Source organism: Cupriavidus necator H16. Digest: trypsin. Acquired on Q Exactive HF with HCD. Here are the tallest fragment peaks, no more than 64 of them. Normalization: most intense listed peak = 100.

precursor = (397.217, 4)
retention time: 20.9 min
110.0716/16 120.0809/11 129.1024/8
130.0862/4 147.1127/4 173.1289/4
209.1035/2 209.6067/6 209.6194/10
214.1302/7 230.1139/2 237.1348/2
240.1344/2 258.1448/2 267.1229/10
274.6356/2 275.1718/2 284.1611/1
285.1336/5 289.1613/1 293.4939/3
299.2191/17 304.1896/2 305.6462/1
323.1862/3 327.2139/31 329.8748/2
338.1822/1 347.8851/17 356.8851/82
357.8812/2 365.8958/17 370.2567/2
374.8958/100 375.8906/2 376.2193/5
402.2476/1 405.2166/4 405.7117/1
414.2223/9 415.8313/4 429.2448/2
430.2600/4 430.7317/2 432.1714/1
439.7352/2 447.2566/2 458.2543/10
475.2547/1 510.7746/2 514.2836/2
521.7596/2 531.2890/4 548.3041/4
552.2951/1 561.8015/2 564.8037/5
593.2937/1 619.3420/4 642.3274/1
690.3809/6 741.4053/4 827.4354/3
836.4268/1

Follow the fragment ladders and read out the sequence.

The precursor appears at m/z 397.217 with charge 4+; its neutral mass is 1584.839 Da.

The y ladder begins at 19.018 (water plus a proton) and is read from the C-terminus:
y1 147.1127: +128.0949 = K
y2 275.1718: +128.0591 = Q
y3 376.2193: +101.0475 = T
y4 447.2566: +71.0373 = A
y5 548.3041: +101.0475 = T
y6 619.3420: +71.0379 = A
y7 690.3809: +71.0389 = A
y8 827.4354: +137.0545 = H
MH+ exceeds the last y ion by 758.41, corresponding to a gap, not read here

b ions, from the N-terminus, starting at a proton (1.007):
b2 214.1302: +213.1229 = a gap consistent with G + R, or N + V
b3 327.2139: +113.0837 = L/I
b4 458.2543: +131.0404 = M

Given the precursor mass, the b ion at 458.2543 and the y ion at 827.4354 break bonds that are 301.16 apart: a gap, not read here

So far the sequence reads <213.1229>LM<301.16>HAATATQK, with masses in place of the unread parts. Mass does not tell L from I, so L stands for either.

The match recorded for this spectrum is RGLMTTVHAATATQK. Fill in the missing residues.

The gap of 213.1229 is RG, calculated 213.123.
The gap of 301.16 is TTV, calculated 301.164.
The peptide's calculated mass is 1584.841 Da.

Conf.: 99%
Interpreted peaks:
  110.0716 H immonium
  129.1024 y1-H2O
  130.0862 y1-NH3
  147.1127 y1
  214.1302 b2
  258.1448 y2-NH3
  275.1718 y2
  299.2191 a3
  327.2139 b3
  338.1822 internal-TVH
  376.2193 y3
  405.2166 y8-H2O²⁺
  405.7117 y8-NH3²⁺
  414.2223 y8²⁺
  429.2448 y4-H2O
  430.2600 a4
  439.7352 b8-H2O²⁺
  447.2566 y4
  458.2543 b4
  475.2547 b9-H2O²⁺
  510.7746 b10-H2O²⁺
  514.2836 y10²⁺
  548.3041 y5
  564.8037 y11²⁺
  619.3420 y6
  690.3809 y7
  741.4053 b7-H2O
  827.4354 y8